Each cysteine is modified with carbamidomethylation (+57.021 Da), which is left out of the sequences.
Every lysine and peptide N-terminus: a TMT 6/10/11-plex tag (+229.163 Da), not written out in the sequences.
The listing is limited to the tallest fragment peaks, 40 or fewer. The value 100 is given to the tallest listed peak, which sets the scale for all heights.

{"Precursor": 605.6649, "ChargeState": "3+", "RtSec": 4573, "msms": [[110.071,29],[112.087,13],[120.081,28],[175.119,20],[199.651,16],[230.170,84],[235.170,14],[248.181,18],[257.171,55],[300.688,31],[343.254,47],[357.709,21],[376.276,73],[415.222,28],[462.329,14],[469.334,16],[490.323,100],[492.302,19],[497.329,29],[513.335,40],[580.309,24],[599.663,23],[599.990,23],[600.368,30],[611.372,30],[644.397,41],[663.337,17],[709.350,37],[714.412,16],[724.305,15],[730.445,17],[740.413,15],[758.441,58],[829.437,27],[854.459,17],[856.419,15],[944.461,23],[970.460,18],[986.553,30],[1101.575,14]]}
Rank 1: IFPGNLDN(deam)NSHK, confident, 99%
Molecular formula: C75[13C]8H129N19[15N]2O24; Explained intensity: 73%; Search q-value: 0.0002; Source protein: Milk fat globule EGF and factor V/VIII domain containing (MFGE8, A0ABI7YUF9); Taxon: Felis catus
Identified fragments: [(490.323, "b2"), (230.170, "whole tag"), (376.276, "y1"), (758.441, "b5"), (257.171, "y2++"), (343.254, "b1"), (644.397, "b4"), (513.335, "y2"), (300.688, "y3++"), (986.553, "b7"), (600.368, "y3"), (110.071, "imm(H)"), (120.081, "imm(F)"), (415.222, "y5++"), (829.437, "y5"), (599.663, "prec-H2O+++"), (599.990, "prec-NH3+++"), (944.461, "y6"), (357.709, "y4++"), (730.445, "a5"), (663.337, "y10++"), (714.412, "y4"), (1101.575, "b8"), (462.329, "a2")]

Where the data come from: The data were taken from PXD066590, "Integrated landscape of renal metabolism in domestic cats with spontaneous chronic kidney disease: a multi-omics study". The sample analysed here came from Felis catus. Recorded for this sample: material: kidney medulla. Proteolysis was carried out with trypsin. Tandem mass spectra were obtained on Orbitrap Fusion Lumos.